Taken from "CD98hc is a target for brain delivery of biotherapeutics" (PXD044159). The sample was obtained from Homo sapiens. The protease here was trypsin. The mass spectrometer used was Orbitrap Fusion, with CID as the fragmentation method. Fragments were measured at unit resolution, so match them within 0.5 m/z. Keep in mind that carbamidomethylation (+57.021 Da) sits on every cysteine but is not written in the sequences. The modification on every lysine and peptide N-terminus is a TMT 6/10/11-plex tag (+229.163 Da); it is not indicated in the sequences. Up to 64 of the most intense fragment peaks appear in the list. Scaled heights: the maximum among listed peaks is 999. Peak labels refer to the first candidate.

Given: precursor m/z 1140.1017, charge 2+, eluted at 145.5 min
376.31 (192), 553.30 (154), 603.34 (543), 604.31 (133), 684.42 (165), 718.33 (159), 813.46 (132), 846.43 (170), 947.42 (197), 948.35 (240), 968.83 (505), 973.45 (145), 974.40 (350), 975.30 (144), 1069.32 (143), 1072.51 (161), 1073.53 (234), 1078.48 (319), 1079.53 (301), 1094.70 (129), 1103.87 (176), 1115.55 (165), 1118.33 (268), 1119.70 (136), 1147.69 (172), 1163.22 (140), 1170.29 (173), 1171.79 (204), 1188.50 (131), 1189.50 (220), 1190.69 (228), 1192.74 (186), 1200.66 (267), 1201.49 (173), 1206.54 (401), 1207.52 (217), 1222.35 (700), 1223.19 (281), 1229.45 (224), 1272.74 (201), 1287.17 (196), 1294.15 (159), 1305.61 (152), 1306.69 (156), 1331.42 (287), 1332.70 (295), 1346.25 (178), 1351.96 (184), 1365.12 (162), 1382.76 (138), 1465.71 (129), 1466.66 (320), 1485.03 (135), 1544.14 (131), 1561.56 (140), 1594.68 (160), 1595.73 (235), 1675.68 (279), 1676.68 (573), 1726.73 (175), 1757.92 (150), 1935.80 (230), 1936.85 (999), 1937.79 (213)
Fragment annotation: [(376.31, "y1+"), (553.30, "b3+"), (603.34, "y3+"), (604.31, "y3+ isotope"), (684.42, "b4+"), (718.33, "y4+"), (813.46, "b5+"), (846.43, "y5+"), (947.42, "y6+"), (968.83, "y14++"), (973.45, "b6+"), (1072.51, "b7+"), (1078.48, "y7+"), (1189.50, "y8-H2O+"), (1207.52, "y8+"), (1306.69, "y9+"), (1332.70, "b9+"), (1466.66, "y10+"), (1561.56, "b11+"), (1595.73, "y11+"), (1676.68, "b12+"), (1726.73, "y12+"), (1936.85, "y14+"), (1937.79, "y14+ isotope")]
Leading candidate: LPLMECVQ[+0.9840]MTQDVQK
Probability correct: 60%
Not ruled out: LPLMECVQMTQ[+0.9840]DVQK 15%; LPLMECVQMTQDVQK with an M+1 precursor 10%; other 15%
From protein: ATP-dependent 6-phosphofructokinase, platelet type (PFKP, Q01813)
Species: Homo sapiens
Neutral mass: 2278.189 Da